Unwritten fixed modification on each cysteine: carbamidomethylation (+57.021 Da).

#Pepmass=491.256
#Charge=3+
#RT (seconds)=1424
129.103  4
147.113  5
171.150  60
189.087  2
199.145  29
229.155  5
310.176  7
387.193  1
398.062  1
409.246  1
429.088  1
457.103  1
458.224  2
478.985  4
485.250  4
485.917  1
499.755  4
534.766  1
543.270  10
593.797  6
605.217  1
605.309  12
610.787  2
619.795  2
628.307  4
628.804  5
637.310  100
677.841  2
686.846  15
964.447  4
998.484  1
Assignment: VVSTSGEQM[Oxidation]KVYK (almost certain, 99%)
Modified residues: oxidation on M9; Molecular formula: C63H106N16O22S; Matched intensity: 90%; Bonds covered: 8 of 12; Source protein: DNA-binding protein Ikaros (IKZF1, Q13422); Residues: 451-463; Measured neutral mass: 1470.746 Da
Annotated peaks: y11 2+ at 637.310, a2 at 171.150, b2 at 199.145, y12 2+ at 686.846, y11-CH4SO 2+ at 605.309, y9 2+ at 543.270, y2 at 310.176, y10 2+ at 593.797, y1 at 147.113, y11-H2O 2+ isotope at 628.804, y11-H2O 2+ at 628.307, p-H2O 3+ at 485.250, y8 2+ at 499.755, y1-H2O at 129.103, y12-H2O 2+ at 677.841, internal ST at 189.087, y3 at 409.246

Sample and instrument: In terms of species, the sample is from Homo sapiens. Digestion protease: trypsin. Precursors were fragmented using HCD.